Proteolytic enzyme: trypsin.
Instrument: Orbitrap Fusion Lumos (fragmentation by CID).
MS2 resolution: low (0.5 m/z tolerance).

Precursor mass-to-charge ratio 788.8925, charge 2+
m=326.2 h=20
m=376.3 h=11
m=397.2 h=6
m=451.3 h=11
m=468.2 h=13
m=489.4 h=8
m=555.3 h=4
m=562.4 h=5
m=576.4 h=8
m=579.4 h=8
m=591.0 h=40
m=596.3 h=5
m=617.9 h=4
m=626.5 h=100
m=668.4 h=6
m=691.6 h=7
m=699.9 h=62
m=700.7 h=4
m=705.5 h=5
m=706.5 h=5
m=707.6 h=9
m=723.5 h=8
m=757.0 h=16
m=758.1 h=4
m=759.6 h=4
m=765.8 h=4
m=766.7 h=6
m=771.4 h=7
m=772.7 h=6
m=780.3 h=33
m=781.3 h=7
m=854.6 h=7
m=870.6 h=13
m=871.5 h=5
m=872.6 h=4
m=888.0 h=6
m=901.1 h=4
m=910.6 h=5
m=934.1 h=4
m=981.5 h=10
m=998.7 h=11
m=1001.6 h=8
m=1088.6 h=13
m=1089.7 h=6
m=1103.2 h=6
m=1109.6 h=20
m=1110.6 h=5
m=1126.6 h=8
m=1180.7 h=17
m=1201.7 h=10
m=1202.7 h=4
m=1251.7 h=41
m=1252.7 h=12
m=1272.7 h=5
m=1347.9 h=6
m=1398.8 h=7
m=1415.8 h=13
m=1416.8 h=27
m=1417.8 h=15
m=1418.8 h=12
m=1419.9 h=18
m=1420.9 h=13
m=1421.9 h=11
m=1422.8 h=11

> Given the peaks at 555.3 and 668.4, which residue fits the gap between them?
The difference is 113.1, which corresponds to leucine or isoleucine (L/I), residue mass 113.1.

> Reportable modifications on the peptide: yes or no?
Yes, the peptide is modified: a TMTpro tag on the N-terminus and carbamidomethylation on C11.

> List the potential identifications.
1) (tmtpro)-YSIQNAQAAFC(cam) | 99%

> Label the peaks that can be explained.
326.2 = y2 | 397.2 = y3 | 596.3 = y5 | 555.3 = b2 | 668.4 = b3 | 910.6 = b5 | 981.5 = b6 | 1180.7 = b8 | 1251.7 = b9 | 1398.8 = b10 | 468.2 = y4 or b1 | 1109.6 = b7 or y10 | 780.3 = prec-18^2 | 1252.7 = b9 isotope

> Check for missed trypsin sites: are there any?
Zero missed sites.

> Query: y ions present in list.
y2, y3 and y5.